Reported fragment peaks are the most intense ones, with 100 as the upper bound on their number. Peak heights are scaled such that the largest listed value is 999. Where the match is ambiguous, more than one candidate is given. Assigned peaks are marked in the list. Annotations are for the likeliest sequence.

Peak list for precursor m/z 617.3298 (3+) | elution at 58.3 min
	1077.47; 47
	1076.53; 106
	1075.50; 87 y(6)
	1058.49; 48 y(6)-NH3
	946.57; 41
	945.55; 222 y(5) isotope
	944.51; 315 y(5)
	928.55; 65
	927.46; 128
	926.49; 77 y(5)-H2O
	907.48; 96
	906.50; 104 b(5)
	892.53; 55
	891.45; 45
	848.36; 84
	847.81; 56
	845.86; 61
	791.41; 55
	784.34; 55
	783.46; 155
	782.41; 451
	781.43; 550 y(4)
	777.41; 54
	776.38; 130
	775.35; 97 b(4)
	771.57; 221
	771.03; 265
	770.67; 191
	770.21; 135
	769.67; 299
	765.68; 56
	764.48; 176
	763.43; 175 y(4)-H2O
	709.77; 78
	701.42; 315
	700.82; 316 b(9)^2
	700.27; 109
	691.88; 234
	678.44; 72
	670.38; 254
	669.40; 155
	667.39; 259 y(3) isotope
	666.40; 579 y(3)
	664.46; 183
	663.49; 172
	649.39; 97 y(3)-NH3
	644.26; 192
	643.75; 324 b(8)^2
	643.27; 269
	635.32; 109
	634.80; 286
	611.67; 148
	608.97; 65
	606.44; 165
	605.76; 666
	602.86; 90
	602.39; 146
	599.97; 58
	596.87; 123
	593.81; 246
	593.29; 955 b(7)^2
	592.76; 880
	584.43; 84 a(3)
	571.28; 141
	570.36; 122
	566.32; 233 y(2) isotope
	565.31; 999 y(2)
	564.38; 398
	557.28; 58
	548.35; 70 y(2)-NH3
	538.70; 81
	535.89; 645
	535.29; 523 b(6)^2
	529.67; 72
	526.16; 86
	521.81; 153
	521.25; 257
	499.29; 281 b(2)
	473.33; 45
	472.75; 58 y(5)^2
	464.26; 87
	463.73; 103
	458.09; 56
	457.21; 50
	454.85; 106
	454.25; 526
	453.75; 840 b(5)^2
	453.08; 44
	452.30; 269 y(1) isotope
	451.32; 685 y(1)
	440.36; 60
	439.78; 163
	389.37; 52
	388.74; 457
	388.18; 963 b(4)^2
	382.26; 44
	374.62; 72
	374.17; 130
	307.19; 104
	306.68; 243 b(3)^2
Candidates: {"[+304.2071]-GHLYMYDTNK[+304.2071]": 0.99}
Modifications: a TMTpro tag on the N-terminus and a TMTpro tag on K10; Formula: C71[13C]14H130N16[15N]4O23S; Monoisotopic mass: 1848.9690 Da; Backbone bonds with an ion: 8 of 9; Protein: Uncharacterized protein (KY5_6404c, A0A291QIL1); Protein's organism: Streptomyces formicae; Precursor neutral mass: 1848.968 Da; Residues the ladder does not order: G1-H2

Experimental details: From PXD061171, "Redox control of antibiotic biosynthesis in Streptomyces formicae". The sample originates from Streptomyces formicae. Recorded for this sample: material: whole-cell biomass; medium: SFM agar; time: 5 days growth. Enzyme: trypsin. Which instrument and fragmentation? Orbitrap Eclipse and CID. Low-resolution MS/MS; allow 0.5 m/z on fragment masses.